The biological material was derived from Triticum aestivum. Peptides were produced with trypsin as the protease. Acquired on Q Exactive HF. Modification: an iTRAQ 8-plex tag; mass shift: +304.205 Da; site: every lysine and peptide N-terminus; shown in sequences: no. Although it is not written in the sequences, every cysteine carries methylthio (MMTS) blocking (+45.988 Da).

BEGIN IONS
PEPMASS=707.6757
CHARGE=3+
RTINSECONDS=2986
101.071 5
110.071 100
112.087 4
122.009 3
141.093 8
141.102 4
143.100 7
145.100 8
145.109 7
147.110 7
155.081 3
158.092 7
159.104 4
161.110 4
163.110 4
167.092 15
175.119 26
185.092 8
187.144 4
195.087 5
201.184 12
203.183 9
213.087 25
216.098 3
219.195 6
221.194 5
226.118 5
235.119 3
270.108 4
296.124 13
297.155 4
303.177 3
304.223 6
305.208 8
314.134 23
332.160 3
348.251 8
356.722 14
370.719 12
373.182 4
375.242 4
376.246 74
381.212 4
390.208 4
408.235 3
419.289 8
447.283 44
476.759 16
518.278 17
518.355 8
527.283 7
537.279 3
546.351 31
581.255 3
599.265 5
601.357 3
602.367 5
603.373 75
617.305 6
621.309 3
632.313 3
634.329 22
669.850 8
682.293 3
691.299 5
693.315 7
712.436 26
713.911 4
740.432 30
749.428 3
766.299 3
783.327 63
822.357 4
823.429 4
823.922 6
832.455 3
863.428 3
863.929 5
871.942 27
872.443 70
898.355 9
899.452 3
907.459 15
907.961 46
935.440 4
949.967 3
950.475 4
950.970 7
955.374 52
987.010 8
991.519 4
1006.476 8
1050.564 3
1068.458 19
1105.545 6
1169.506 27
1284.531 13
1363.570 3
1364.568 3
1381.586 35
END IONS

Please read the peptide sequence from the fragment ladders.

A precursor at m/z 707.6757 with charge 3+ means a neutral mass of 2120.005 Da.

y series, read from the C-terminus, starting from water plus a proton (19.018):
y1 175.119: +156.101 = R
y2 303.177: +128.058 = Q
y3 390.208: +87.031 = S
y4 537.279: +147.071 = F
y5 634.329: +97.050 = P
y6 783.327: +148.998 = C(+45.99)
y7 898.355: +115.028 = D
y8 955.374: +57.019 = G
y9 1068.458: +113.084 = L/I
y10 1169.506: +101.048 = T
y11 1284.531: +115.025 = D
y12 1381.586: +97.055 = P
Whole peptide (MH+) minus the last y ion: 739.43 = unidentified residues

b ladder from the N-terminus, baseline proton = 1.007:
b1 376.246: +375.239 = A with the terminal +304.21
b2 447.283: +71.037 = A
b3 546.351: +99.068 = V
b4 603.373: +57.022 = G
b5 740.432: +137.059 = H

Matched to AAVGHPDTLGDCPFSQR, 2120.009 Da calc. The mass differences alone cannot distinguish L from I.

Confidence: very high
Explained peaks:
175.119 y(1)
303.177 y(2)
390.208 y(3)
537.279 y(4)
634.329 y(5)
783.327 y(6)
898.355 y(7)
955.374 y(8)
1068.458 y(9)
1169.506 y(10)
1284.531 y(11)
1381.586 y(12)
691.299 y(12)²⁺
376.246 b(1)
447.283 b(2)
546.351 b(3)
603.373 b(4)
740.432 b(5)
370.719 b(5)²⁺
476.759 b(7)²⁺
527.283 b(8)²⁺
669.850 b(11)²⁺
158.092 y(1)-NH3
373.182 y(3)-NH3
617.305 y(5)-NH3
766.299 y(6)-NH3
1363.570 y(12)-H2O
1364.568 y(12)-NH3
682.293 y(12)-H2O²⁺
518.278 b(8)-H2O²⁺
348.251 a(1)
419.289 a(2)
518.355 a(3)
712.436 a(5)
167.092 internal GH-CO
185.092 internal PD-CO
195.087 internal GH
213.087 internal PD
216.098 internal SQ
235.119 internal HP
296.124 internal PDT-H2O
314.134 internal PDT
332.160 internal PFS
599.265 internal PDTLGD
101.071 imm(Q)
110.071 imm(H)
112.087 imm(R-NH3)